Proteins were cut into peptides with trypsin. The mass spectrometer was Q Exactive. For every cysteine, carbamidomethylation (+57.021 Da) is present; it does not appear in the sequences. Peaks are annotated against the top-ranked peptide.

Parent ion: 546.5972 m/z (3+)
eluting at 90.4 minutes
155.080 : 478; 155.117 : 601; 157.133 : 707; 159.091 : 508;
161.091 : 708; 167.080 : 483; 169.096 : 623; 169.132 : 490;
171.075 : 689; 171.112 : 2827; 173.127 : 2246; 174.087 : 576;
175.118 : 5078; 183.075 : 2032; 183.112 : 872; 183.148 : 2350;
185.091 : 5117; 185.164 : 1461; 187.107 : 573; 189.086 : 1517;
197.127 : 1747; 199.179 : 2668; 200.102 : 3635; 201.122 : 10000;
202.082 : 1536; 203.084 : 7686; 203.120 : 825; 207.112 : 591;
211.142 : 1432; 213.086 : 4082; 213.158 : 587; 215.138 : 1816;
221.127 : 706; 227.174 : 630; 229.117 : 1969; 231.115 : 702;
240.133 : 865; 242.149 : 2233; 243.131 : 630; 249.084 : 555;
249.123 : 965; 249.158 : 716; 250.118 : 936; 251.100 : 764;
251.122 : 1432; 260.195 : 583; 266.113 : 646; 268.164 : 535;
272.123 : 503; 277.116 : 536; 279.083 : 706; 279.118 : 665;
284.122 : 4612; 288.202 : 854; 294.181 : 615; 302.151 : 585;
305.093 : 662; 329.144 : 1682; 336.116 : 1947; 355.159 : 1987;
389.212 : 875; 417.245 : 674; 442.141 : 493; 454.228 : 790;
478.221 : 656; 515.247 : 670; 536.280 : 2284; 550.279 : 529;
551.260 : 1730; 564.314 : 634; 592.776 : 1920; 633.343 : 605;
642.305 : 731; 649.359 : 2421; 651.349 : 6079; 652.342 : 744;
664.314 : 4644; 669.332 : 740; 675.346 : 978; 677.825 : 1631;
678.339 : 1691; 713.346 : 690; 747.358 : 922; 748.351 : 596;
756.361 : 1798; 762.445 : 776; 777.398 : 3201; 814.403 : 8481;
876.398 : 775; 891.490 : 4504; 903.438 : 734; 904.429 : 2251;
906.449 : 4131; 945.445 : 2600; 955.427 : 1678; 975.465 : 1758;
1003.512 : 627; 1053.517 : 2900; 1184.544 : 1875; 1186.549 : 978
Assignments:
- 550.279: y4
- 664.314: y5 +N
- 777.398: y6 +I
- 389.212: y6++
- 906.449: y7 +E
- 1053.517: y8 +F
- 1184.544: y9 +M
- 592.776: y9++
- 642.305: y10++ +V
- 677.825: y11++ +A
- 713.346: y12++ +A
- 213.086: b2 +DP
- 284.122: b3 +A
- 355.159: b4 +A
- 454.228: b5 +V
- 266.113: b3-H2O
- 185.091: a2
- 240.133: internal-PAA
- 242.149: internal-AAV
- 302.151: internal-AVM
Best hit: DPAAVMFEINSCRK (prob. 99%)
Calculated mass: 1636.7701 Da
Share of listed intensity explained: 26%
Neutral mass: 1636.770 Da
Order not shown by the fragments: D1-P2, S11-K14